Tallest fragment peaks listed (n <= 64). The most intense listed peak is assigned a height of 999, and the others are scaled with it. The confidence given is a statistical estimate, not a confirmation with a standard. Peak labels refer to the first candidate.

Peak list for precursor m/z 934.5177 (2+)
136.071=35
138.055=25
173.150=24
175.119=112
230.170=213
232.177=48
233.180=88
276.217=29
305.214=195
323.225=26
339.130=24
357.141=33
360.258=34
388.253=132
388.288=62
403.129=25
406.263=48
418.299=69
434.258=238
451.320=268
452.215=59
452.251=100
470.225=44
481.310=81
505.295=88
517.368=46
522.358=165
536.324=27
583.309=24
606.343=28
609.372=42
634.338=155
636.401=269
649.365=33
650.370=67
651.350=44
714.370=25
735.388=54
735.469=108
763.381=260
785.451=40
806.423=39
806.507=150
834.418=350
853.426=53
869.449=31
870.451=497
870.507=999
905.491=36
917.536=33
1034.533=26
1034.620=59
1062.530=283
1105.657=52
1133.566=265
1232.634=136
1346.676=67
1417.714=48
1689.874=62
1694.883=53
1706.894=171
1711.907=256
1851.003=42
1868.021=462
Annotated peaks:
451.320: y1 +K[TMTpro]
522.358: y2 +A
636.401: y3 +N
735.469: y4 +V
806.507: y5 +A
1034.620: y7 +VE
1105.657: y8 +A
434.258: b1 +[TMTpro]-E
505.295: b2 +A
634.338: b3 +E
763.381: b4 +E
834.418: b5 +A
1062.530: b7 +VE
1133.566: b8 +A
1232.634: b9 +V
1346.676: b10 +N
1417.714: b11 +A
917.536: y6-H2O
406.263: a1
606.343: a3
735.388: a4
806.423: a5
1034.533: a7
1868.021: prec
305.214: whole tag
Shortlist:
#1 [TMTpro]-EAEEAVEAVNAK[TMTpro] | secure, 99%
Modified residues: a TMTpro tag on the N-terminus and a TMTpro tag on K12
Chemical formula: C68[13C]14H136N16[15N]4O28
Explained intensity: 50%
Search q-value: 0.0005
Order not shown by the fragments: V6-E7

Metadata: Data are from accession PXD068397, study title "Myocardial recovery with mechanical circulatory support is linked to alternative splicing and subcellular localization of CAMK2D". The specimen is from Homo sapiens. The proteins underwent trypsin digestion. Mass spectrometer: Q Exactive HF-X. Processing: isotope clusters collapsed and converted to charge 1; other peaks left as measured.